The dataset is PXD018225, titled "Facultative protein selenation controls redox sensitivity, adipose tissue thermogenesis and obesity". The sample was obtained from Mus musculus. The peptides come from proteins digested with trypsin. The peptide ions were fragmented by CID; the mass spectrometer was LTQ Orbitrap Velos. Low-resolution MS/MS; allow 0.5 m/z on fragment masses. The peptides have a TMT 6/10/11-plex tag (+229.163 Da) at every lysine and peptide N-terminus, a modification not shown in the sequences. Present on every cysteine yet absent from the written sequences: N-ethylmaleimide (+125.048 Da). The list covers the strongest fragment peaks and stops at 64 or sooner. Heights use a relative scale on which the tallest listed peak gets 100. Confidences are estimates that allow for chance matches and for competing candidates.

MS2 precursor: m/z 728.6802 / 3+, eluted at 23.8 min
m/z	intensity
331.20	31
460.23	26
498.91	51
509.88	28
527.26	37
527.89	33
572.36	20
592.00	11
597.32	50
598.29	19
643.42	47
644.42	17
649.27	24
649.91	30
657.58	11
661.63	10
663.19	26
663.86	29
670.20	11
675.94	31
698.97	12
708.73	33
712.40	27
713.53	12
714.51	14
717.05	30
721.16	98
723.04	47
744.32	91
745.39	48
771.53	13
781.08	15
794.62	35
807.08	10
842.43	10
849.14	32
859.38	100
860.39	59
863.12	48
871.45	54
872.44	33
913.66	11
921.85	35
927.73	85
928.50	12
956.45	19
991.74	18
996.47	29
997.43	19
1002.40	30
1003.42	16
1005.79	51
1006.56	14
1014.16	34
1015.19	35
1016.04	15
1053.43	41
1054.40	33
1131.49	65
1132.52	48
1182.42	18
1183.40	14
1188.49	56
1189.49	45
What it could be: {"ITQACMEGHDFHEGVR": "confident"}
Mods: only the fixed ones | Elemental formula: C90[13C]4H143N26[15N]O29S2 | Calculated mass: 2183.0091 Da | Explained intensity: 75% | Bond coverage: 13 of 15 | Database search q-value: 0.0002 | Protein: 3-hydroxyisobutyryl-CoA hydrolase, mitochondrial (Hibch, Q8QZS1) | Residues: 331-346 | Protein's organism: Mus musculus
Explained peaks: 331.20 is y3; 460.23 is y4; 498.91 is y8^2; 527.26 is y9^2; 572.36 is b3; 592.00 is y10^2; 597.32 is y5; 598.29 is y5 M+1; 643.42 is b4; 644.42 is b4 M+1; 657.58 is y11^2; 663.19 is b9^2; 721.16 is b10^2; 723.04 is prec-18^3; 744.32 is y6; 745.39 is y6 M+1; 771.53 is y12^2; 794.62 is b11^2; 807.08 is y13^2; 842.43 is y7-17; 859.38 is y7; 860.39 is y7 M+1; 863.12 is b12^2; 871.45 is b5; 872.44 is b5 M+1; 921.85 is y15^2; 927.73 is b13^2; 996.47 is y8; 997.43 is y8 M+1; 1002.40 is b6; 1003.42 is b6 M+1; 1005.79 is b15^2; 1053.43 is y9; 1054.40 is y9 M+1; 1131.49 is b7; 1132.52 is b7 M+1; 1182.42 is y10; 1183.40 is y10 M+1; 1188.49 is b8; 1189.49 is b8 M+1